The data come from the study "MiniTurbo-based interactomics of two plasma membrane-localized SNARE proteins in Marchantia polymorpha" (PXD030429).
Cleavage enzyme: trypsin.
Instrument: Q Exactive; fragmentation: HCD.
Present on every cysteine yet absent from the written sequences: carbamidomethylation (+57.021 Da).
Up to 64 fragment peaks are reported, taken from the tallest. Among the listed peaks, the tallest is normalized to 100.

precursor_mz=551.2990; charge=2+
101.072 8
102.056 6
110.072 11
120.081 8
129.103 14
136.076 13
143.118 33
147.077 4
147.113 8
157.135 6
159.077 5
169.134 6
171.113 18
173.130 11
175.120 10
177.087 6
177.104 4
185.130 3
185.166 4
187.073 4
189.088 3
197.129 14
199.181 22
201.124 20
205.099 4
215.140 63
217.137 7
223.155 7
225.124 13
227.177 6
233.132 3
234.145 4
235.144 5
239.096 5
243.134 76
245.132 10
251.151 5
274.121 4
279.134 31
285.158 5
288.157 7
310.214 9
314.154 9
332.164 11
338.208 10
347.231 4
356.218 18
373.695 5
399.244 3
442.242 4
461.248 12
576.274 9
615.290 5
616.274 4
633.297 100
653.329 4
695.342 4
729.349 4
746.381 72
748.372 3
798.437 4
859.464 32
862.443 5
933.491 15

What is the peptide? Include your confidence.
1. ELIIGDRQTG, probability 99%

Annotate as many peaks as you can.
101.07,Q immonium
102.06,a1
143.12,int(IG-CO)
159.08,y2-H2O
171.11,int(IG)
177.09,y2
199.18,int(LI-CO)
215.14,a2
225.12,b2-H2O
227.18,int(LI)
243.13,b2
338.21,b3-H2O
356.22,b3
373.70,y7^2
442.24,int(IGDR)
461.25,y4
576.27,y5
615.29,y6-H2O
616.27,y6-NH3
633.30,y6
729.35,y7-NH3
746.38,y7
859.46,y8

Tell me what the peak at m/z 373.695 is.
The ion observed at m/z 373.695 is y7^2. It represents the last 7 residues (IGDRQTG), charge 2+.